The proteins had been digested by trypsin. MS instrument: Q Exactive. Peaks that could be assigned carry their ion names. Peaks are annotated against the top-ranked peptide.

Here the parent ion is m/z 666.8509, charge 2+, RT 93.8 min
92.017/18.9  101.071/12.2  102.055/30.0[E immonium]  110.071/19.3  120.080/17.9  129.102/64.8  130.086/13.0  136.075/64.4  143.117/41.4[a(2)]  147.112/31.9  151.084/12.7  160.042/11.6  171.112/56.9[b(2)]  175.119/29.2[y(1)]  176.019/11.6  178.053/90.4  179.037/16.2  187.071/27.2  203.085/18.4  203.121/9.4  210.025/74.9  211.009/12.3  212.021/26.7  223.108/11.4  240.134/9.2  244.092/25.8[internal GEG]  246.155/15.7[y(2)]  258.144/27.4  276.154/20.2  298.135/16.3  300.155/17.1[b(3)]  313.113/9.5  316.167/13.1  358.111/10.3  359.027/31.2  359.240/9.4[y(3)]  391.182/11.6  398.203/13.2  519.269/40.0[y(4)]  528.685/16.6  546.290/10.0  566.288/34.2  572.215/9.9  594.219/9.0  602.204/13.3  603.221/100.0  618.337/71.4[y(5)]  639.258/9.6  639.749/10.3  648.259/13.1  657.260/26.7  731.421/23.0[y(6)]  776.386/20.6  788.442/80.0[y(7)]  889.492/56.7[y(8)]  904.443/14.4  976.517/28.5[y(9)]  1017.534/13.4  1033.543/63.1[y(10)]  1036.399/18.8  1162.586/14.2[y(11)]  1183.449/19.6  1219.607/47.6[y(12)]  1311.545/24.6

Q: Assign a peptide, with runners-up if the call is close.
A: IGEGSTGIVC(+57.02)LAR, 99%

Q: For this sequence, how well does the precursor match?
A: The error is +0.4 ppm, given a calculated m/z of 666.8506.

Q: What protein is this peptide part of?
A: Serine/threonine-protein kinase PAK 6 (PAK6, Q9NQU5, Homo sapiens), residues 413 to 425; number of other genes with the same peptide: 1.